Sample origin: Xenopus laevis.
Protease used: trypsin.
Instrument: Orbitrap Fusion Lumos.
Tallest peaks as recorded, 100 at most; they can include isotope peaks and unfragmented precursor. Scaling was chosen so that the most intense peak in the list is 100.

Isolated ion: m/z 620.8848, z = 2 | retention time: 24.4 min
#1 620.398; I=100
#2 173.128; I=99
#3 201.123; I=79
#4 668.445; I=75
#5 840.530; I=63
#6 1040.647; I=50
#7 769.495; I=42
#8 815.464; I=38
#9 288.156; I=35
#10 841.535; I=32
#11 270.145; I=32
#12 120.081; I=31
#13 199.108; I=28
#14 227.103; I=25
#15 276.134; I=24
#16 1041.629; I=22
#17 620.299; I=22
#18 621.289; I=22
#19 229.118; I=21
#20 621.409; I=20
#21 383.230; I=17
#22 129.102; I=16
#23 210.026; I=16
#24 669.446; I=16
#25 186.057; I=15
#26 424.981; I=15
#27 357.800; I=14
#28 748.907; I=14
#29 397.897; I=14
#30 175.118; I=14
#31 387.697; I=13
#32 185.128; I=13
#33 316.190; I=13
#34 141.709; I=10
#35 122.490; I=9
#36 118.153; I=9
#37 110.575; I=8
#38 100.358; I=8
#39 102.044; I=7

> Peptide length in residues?
12 residues long.

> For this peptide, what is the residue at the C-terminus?
R = arginine.

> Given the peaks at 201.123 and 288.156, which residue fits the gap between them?
The distance between the peaks is 87.033, which fits the residue mass of serine (S), 87.032.

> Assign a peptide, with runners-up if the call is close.
SLSLATPLAVIR, 99%

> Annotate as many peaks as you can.
a2 173.128 | b2 201.123 | y6 668.445 | y8 840.530 | y10 1040.647 | y7 769.495 | b3 288.156 | y8 13C 841.535 | b3-H2O 270.145 | TP internal 199.108 | b4-H2O 383.230 | y6 13C 669.446 | y1 175.118 | LA internal 185.128